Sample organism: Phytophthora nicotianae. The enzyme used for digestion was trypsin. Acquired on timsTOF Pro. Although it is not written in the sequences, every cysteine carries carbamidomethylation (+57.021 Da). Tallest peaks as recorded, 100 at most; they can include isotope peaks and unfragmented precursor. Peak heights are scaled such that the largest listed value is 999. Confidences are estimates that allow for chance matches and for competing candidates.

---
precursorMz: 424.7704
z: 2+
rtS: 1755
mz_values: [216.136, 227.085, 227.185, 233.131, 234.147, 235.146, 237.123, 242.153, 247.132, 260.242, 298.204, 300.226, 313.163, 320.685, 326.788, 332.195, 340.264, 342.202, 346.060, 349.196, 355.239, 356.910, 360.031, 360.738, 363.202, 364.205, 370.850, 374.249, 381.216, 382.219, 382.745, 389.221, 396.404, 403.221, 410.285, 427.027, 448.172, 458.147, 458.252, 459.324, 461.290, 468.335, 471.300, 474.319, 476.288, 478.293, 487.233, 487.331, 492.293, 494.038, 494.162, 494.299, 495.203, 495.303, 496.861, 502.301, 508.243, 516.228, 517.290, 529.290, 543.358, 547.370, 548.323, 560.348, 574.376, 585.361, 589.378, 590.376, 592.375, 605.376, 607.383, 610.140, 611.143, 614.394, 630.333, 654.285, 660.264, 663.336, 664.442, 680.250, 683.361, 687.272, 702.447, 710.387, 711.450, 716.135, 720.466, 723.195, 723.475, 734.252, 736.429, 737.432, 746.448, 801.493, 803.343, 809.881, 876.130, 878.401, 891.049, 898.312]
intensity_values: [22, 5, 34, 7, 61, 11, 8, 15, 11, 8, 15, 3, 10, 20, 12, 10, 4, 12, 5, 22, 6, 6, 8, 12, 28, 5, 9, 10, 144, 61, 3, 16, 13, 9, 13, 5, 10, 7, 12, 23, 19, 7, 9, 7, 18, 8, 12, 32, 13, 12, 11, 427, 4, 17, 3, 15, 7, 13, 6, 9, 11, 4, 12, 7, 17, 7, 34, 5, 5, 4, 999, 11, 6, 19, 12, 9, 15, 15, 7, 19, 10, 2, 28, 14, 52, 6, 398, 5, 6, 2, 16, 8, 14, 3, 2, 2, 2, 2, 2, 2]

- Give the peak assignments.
  234.147 y2 +SK, 381.216 y3 +F, 494.299 y4 +L, 607.383 y5 +L, 720.466 y6 +I, 360.738 y6 2+, 242.153 b3 +GAI, 355.239 b4 +L, 216.136 y2-H2O, 363.202 y3-H2O, 476.288 y4-H2O, 589.378 y5-H2O, 702.447 y6-H2O, 340.264 internal ILL, 487.331 internal ILLF, 364.205 y3-H2O iso1, 382.219 y3 iso1, 495.303 y4 iso1, 590.376 y5-H2O iso1

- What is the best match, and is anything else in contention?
  GAILLFSK
P(correct): 0.99

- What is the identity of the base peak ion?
  m/z 607.383 is due to y5, that is, the last 5 residues (LLFSK), charge 1+.

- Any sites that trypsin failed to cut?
  It has none.

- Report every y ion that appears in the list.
  y2, y3, y4, y5 and y6.